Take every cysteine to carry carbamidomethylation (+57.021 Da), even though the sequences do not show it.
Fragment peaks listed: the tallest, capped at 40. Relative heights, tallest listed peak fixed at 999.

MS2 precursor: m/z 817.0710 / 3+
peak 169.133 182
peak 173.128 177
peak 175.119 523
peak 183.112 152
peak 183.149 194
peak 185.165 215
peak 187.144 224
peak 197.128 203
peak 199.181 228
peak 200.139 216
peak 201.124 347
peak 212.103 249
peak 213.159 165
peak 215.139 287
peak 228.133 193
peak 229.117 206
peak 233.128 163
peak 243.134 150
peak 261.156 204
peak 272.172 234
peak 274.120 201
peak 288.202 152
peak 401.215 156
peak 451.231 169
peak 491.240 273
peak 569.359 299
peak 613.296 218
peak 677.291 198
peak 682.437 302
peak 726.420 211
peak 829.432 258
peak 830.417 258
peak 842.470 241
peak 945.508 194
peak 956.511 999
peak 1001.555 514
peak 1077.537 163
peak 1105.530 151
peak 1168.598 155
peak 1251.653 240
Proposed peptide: RWLLLCNPNLSDLIM(ox)EGM(ox)GGK [probable]
Modifications: oxidation on M15 and oxidation on M18 | Elemental formula: C105H173N29O32S3 | Precursor mass error: -2.1 ppm | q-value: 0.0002 | Protein match: Alpha-1,4 glucan phosphorylase (A0A3Q0KNL7) | Species: Schistosoma mansoni | Measured neutral mass: 2448.191 Da | Residues whose order the peaks leave open: R1-L4, P8-M18, G19-K21
Labelled peaks: 956.511 = b_7; 682.437 = b_5; 569.359 = b_4; 842.470 = b_6; 261.156 = y_3; 677.291 = y_7-64; 401.215 = y_5-64

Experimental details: The sample is from Schistosoma mansoni. Experimental condition: material: male head; time: adult, 45 days after mouse infection; sex: male. Digestion: trypsin.